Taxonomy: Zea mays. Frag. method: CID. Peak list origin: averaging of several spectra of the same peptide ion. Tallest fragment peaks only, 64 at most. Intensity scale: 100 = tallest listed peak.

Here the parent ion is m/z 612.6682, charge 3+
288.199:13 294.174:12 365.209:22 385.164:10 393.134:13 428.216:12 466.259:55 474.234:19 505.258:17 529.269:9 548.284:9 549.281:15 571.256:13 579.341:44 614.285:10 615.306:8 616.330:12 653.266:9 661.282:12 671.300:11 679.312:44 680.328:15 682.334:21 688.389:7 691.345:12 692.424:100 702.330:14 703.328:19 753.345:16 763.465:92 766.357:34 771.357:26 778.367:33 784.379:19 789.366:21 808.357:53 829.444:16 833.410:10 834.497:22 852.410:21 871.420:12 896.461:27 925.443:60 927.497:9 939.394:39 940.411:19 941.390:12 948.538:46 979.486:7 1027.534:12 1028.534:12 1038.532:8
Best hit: LWLDSSSVNAAIITAFK, very high
Chemical formula: C85H134N20O25 | Calculated monoisotopic mass: 1834.9829 Da | Explained intensity: 39% | Bonds covered: 11 of 16 | Residues whose order the peaks leave open: L1-S5, F16-K17
Fragment matches:
y2 294.174
y3 365.209
y4 466.259
y5 579.341
y6 692.424
y7 763.465
y8 834.497
y9 948.538
b5 615.306
b6 702.330
b7 789.366
b7-H2O 771.357